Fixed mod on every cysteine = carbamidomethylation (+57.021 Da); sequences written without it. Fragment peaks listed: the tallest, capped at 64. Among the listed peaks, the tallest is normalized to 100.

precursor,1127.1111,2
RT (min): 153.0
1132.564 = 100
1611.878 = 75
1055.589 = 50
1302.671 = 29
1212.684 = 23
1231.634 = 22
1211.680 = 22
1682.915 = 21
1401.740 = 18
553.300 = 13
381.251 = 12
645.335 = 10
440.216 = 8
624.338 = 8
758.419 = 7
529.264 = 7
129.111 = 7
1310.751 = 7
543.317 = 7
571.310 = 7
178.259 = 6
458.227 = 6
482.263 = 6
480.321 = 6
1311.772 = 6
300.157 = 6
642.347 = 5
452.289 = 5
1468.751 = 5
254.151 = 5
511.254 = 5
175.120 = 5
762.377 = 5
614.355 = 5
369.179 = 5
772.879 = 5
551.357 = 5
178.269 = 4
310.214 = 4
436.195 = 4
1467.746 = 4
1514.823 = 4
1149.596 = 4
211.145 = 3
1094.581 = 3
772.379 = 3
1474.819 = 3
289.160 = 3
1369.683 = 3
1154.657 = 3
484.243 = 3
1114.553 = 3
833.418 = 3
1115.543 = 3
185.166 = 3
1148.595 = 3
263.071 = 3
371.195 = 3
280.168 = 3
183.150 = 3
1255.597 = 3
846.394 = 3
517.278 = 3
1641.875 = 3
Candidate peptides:
1. ASLEGIAPIVAVPTTAGTGSEVGR 0.90
PTMs: none
Molecular formula: C97H165N27O34
Intensity explained: 63%
Cleavages seen: 11 of 23
Organism: Rhizobium etli
Observed mass: 2252.208 Da
Labelled peaks: 175.120 -> y1; 762.377 -> y8; 833.418 -> y9; 1132.564 -> y12; 1231.634 -> y13; 1302.671 -> y14; 1401.740 -> y15; 1514.823 -> y16; 1611.878 -> y17; 1682.915 -> y18; 458.227 -> b5; 571.310 -> b6; 642.347 -> b7; 1114.553 -> y12-H2O; 1115.543 -> y12-NH3; 254.151 -> b3-H2O; 440.216 -> b5-H2O; 553.300 -> b6-H2O; 624.338 -> b7-H2O; 543.317 -> a6; 614.355 -> a7; 183.150 -> internal-PI-CO; 211.145 -> internal-PI; 300.157 -> internal-LEG; 310.214 -> internal-PIV; 371.195 -> internal-EGIA; 381.251 -> internal-APIV; 480.321 -> internal-PIVAV; 529.264 -> internal-PTTAGT

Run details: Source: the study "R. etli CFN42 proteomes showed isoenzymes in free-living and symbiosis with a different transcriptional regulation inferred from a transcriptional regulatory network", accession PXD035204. Taxon: Rhizobium etli CFN 42. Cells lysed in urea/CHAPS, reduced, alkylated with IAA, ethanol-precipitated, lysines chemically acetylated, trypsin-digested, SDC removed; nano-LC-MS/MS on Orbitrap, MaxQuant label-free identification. Enzymatic digestion was performed using trypsin. Fragmentation: HCD; instrument: LTQ.